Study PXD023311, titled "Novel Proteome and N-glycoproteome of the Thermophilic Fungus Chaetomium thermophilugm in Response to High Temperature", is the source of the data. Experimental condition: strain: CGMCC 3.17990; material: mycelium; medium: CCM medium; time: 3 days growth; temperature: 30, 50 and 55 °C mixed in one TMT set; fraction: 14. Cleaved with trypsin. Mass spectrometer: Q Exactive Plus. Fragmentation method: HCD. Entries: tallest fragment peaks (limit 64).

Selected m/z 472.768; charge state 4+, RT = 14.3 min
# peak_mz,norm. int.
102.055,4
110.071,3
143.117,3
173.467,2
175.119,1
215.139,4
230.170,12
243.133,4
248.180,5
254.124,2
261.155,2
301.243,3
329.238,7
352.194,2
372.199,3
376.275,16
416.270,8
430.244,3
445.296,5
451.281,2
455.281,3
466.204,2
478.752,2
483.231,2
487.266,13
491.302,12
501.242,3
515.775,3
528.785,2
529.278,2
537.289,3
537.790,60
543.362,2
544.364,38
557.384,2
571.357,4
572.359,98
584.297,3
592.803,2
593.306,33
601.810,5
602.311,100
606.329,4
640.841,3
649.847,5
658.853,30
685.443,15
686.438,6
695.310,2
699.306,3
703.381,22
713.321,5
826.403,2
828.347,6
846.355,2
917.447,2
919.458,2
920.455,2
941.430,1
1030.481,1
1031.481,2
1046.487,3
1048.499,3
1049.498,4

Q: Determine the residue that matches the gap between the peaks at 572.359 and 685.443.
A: With a residue mass of 113.084, leucine or isoleucine (L/I) matches the gap of 113.084.

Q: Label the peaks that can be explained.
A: 602.311 = y8++; 572.359 = b4; 537.790 = y7++; 544.364 = a4; 593.306 = y8-H2O++; 658.853 = y9++; 703.381 = y4; 376.275 = y1; 685.443 = b5; 487.266 = y6++; 230.170 = tag ion; 491.302 = y2; 416.270 = b2; 329.238 = b1; 445.296 = a3; 649.847 = y9-H2O++; 102.055 = imm. E; 215.139 = internal-IE-CO; 606.329 = y3; 243.133 = internal-IE; 455.281 = b3-H2O; 372.199 = internal-TNR; 501.242 = internal-ETNR; 301.243 = a1; 430.244 = y5++; 483.231 = internal-NRPD; 352.194 = y4++; 529.278 = y7-NH3++; 478.752 = y6-NH3++; 528.785 = y7-H2O++

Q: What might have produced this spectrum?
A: (+229.16)-VSGVIETNRPDDK(+229.16)
Confidence: 99%

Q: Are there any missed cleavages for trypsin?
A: No.

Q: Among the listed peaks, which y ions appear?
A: y1, y2, y3, y4, y5, y6, y7, y8 and y9.

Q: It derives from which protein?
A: 26S proteasome regulatory subunit-like protein (CTHT_0044010, G0S8Z7, Chaetomium thermophilum), residues 450 to 462.